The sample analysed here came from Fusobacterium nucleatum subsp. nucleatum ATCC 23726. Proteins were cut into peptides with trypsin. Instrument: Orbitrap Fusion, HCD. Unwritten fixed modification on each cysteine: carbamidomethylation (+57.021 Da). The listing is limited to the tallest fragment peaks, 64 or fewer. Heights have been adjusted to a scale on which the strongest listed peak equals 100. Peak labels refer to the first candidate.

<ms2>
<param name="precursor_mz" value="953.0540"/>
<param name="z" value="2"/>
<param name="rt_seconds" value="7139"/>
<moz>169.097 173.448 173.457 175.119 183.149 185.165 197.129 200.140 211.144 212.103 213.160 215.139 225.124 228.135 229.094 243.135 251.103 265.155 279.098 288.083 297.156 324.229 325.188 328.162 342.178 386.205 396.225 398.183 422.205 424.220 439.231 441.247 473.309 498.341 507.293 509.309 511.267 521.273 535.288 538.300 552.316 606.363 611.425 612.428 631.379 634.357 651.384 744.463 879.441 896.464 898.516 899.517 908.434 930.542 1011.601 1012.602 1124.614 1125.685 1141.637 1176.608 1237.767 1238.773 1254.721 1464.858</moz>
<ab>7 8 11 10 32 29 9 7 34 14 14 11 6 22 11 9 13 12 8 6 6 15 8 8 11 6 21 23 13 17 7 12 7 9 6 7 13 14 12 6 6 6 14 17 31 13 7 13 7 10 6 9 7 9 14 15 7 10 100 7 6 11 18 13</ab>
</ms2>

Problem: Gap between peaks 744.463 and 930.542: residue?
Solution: Subtraction gives 186.079, which matches the residue mass of tryptophan (W) (186.079).

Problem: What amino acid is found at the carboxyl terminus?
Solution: Lysine, written K.

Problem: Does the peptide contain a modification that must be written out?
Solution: None to report.

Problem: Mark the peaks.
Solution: y4 at 473.309, y6 +GT at 631.379, y7 +I at 744.463, y8 +W at 930.542, y10 +PN at 1141.637, y11 +I at 1254.721, y13 +PI at 1464.858, b2 +VI at 213.160, b5 +GGN at 441.247, b6 +P at 538.300, b7 +I at 651.384, y10-NH3 at 1124.614, b5-NH3 at 424.220, b6-NH3 at 521.273, b7-NH3 at 634.357, a2 at 185.165, internal IGG at 228.135, internal GGN at 229.094, internal PII at 324.229, internal NPI at 325.188, internal IGGN at 342.178, internal IGTN at 386.205, internal PNW at 398.183, internal IPNW at 511.267

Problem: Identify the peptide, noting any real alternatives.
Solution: VIGGNPIIPNWIGTNLVK
Confidence in the match: 99%
Other possibilities: none found

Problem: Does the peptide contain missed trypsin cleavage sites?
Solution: No missed sites.

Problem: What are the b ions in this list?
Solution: b2, b5, b6 and b7.